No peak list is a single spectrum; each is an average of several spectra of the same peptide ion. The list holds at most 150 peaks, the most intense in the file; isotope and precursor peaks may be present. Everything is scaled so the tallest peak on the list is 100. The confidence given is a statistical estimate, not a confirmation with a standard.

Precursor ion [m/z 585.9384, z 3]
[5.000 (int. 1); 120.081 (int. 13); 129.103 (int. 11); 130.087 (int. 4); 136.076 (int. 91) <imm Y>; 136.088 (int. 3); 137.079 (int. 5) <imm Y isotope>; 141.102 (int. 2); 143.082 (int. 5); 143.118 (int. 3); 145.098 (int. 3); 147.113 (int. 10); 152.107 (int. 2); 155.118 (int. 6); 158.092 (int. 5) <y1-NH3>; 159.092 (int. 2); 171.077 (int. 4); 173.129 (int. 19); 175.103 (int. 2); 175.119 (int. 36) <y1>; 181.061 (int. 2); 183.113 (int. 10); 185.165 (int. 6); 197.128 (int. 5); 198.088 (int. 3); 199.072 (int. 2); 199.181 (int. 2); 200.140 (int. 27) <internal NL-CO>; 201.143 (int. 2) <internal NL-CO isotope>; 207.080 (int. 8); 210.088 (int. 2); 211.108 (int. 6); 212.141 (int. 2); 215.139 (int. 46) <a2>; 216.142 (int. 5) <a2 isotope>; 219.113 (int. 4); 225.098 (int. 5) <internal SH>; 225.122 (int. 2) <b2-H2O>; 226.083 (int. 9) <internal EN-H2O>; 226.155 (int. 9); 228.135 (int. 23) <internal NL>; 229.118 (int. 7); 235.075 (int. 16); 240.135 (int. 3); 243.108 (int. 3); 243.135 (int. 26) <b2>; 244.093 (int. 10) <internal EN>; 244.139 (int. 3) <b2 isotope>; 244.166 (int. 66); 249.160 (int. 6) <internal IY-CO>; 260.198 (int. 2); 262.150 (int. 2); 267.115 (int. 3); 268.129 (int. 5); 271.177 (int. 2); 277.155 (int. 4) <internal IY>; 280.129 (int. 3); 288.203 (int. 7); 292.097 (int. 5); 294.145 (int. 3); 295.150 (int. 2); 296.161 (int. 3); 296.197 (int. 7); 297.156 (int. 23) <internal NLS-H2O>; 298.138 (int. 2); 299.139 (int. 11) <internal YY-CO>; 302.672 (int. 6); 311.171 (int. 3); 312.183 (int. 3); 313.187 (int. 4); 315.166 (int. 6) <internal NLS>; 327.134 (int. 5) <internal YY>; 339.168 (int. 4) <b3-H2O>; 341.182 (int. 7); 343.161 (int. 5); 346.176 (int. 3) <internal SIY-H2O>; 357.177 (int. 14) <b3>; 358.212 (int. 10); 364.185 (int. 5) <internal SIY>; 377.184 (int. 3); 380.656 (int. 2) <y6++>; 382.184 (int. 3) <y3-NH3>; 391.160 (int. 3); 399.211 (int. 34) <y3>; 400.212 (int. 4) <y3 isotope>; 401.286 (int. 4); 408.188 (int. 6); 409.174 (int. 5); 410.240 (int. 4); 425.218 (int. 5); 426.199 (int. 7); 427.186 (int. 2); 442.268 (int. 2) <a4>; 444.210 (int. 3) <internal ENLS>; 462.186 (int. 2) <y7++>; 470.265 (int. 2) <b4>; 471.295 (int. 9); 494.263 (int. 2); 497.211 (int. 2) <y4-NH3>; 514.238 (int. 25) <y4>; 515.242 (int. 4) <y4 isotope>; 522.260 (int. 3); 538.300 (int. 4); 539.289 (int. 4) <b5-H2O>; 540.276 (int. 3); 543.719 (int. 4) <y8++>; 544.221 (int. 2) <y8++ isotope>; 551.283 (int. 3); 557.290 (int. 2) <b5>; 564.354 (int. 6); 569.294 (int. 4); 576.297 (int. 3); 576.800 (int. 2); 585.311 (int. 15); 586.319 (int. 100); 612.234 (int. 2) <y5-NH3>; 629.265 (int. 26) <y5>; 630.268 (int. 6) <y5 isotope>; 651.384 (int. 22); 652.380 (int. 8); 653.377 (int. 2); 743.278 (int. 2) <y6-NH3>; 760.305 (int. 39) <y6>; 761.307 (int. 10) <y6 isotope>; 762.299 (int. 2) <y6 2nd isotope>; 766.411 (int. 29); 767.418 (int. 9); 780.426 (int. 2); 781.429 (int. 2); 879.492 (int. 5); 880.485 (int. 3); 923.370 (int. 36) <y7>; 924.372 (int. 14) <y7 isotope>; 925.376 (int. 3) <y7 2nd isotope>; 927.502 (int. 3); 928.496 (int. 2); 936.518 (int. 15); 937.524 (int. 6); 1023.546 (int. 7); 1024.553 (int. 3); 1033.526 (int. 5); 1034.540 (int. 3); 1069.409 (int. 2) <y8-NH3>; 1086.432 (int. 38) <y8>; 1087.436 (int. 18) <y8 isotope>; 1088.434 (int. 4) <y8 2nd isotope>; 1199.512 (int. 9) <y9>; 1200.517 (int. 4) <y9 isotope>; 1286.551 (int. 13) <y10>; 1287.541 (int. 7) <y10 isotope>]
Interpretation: LENLSIYYMDDSHR (very high)
Chemical formula: C76H114N20O26S
Calculated monoisotopic mass: 1754.7934 Da
Explained intensity: 52%
Cleavages seen: 11 of 13
Order taken from the database: L1-E2, S12-H13

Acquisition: Taxonomy: Escherichia coli. Fragmentation | HCD.